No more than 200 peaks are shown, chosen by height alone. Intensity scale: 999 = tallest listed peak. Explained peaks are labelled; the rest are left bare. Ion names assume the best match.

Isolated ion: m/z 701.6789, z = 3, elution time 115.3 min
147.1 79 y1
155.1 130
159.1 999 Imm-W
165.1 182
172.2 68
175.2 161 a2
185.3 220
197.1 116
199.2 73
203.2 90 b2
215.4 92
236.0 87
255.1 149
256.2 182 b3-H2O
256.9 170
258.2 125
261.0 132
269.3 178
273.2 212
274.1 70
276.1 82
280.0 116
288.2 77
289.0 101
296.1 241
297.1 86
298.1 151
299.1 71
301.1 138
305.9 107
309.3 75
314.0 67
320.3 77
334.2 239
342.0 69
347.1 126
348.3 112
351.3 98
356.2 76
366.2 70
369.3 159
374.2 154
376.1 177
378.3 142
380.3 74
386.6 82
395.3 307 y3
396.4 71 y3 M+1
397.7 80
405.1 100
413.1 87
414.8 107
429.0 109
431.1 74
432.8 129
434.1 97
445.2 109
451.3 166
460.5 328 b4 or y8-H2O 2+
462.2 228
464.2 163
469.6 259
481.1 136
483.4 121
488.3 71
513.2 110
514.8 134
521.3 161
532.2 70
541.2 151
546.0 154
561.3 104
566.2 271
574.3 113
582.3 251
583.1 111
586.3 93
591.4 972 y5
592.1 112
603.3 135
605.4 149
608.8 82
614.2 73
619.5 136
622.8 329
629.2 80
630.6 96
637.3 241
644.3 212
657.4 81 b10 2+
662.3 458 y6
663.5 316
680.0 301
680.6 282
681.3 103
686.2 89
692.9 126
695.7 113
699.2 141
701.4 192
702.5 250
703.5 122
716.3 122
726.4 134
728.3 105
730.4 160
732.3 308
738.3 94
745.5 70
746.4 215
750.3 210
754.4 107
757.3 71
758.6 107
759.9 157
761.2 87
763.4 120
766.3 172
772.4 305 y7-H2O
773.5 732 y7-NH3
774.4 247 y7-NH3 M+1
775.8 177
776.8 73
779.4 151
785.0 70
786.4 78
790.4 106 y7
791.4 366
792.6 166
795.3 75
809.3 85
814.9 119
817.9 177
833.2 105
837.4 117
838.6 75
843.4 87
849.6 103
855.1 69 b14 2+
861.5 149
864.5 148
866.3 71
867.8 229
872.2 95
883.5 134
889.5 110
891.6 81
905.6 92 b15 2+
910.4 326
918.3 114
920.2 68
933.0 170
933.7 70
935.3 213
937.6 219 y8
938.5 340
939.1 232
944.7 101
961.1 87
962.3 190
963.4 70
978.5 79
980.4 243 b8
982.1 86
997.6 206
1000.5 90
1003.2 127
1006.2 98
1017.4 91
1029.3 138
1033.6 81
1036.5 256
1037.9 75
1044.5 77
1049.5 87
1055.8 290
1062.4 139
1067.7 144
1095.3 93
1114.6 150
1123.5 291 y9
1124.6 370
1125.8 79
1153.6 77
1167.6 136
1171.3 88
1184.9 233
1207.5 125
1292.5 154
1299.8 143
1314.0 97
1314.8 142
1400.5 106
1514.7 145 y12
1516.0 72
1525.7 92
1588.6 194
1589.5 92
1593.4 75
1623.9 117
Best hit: TTAWEDYIWFQAPVTFK
Reliability: 99%
Elemental formula: C103H139N21O27
Matched intensity: 20%
Bond coverage: 10 of 16
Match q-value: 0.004
Protein's organism: Homo sapiens
Precursor neutral mass: 2102.015 Da
Order not fixed by the main ion series: A3-E5, D6-I8, P13-V14

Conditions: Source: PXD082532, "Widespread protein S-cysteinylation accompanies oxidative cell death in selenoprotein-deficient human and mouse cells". Species listed for the study: Homo sapiens and Mus musculus. Sample details: extract: in-gel tryptic digest. The peptides come from proteins digested with trypsin. Tandem mass spectra were obtained on Orbitrap Fusion Lumos by means of HCD fragmentation. Fragment m/z values are accurate only to about 0.5.